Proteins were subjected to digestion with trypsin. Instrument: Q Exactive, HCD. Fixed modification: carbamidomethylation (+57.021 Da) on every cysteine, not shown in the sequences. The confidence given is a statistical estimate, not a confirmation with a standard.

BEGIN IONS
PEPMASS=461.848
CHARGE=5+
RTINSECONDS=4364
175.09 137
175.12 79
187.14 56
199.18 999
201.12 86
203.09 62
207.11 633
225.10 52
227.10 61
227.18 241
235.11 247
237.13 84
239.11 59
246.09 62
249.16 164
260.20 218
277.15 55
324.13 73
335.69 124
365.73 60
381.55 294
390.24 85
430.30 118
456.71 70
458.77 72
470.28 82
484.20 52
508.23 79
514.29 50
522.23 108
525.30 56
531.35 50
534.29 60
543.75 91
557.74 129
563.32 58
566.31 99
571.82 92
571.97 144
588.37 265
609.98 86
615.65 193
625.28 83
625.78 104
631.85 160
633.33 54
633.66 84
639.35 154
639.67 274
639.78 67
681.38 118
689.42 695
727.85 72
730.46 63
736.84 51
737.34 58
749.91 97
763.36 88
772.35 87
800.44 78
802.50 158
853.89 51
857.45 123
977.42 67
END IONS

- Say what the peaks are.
  int AM-CO 175.09 | y(3)++ 187.14 | a(2) 199.18 | int AM 203.09 | int YA-CO 207.11 | b(2) 227.18 | int YA 235.11 | int HV 237.13 | int TH 239.11 | int MN 246.09 | int IY-CO 249.16 | y(2) 260.20 | int IY 277.15 | int HAD 324.13 | b(3) 390.24 | y(4) 430.30 | y(9)++ 470.28 | int MNTH 484.20 | y(5) 531.35 | y(11)++ 563.32 | y(16)+++ 571.97 | y(6) 588.37 | y(17)+++ 615.65 | y(12)++ 631.85 | y(13)++ 681.38 | y(7) 689.42 | y(14)++ 749.91 | y(15)++ 800.44 | y(8) 802.50 | y(16)++ 857.45

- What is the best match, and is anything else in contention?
  LIYAMNTHVHADHITGTGLLK
Probability correct: 99%